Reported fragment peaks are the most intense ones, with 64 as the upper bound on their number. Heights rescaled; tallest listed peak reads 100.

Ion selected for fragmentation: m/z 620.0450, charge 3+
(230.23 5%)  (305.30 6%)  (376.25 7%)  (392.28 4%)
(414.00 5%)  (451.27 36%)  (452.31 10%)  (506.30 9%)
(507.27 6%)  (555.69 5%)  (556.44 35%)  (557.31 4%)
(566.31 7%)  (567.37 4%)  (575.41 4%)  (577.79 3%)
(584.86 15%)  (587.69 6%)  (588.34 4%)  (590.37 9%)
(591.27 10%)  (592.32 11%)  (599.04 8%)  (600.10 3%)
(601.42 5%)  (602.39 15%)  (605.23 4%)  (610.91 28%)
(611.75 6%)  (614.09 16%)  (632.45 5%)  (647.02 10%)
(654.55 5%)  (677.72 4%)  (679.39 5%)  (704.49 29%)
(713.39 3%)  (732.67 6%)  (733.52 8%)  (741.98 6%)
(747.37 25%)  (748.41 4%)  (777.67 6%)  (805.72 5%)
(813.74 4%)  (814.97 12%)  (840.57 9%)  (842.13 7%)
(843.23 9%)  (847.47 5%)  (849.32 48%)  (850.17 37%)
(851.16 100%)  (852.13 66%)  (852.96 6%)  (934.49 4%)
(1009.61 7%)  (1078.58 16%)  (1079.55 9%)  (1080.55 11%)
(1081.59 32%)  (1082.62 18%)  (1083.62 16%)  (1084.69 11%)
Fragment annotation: b1 (376.25); y1 (451.27); y1 13C (452.31); y4 2+ (556.44); y2 (566.31); b5 2+ (590.37); b3 (632.45); b6 2+ (647.02); y3 (679.39); b7 2+ (704.49); y7 2+ (741.98); b4 (747.37); b4 13C (748.41)
Suggested sequence: [TMTpro]-AQQDK[TMTpro]LDK[TMTpro] [99%]
Modifications: a TMTpro tag on the N-terminus, a TMTpro tag on K5 and a TMTpro tag on K8 | Elemental formula: C63[13C]21H143N15[15N]6O24 | Theoretical neutral mass: 1857.1141 Da | Error: -0.5 ppm | Bond coverage: 6 of 7 | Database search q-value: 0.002 | Neutral mass: 1857.113 Da | Residues the ladder does not order: none

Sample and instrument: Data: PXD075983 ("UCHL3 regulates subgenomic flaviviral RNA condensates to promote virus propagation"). Material from Homo sapiens was analysed. Sample conditions: strain: HEK293; material: streptavidin pulldown of cell lysate; extract: biotinylated proteins (BASU proximity labelling, streptavidin enrichment); mixed conditions: ZIKV sfRNA-BoxB or control RNA motif, Zika virus or mock infection. Digestion protease: trypsin. Recorded with CID fragmentation (instrument: Q Exactive HF). Fragment masses are of low resolution, good to about 0.5 m/z.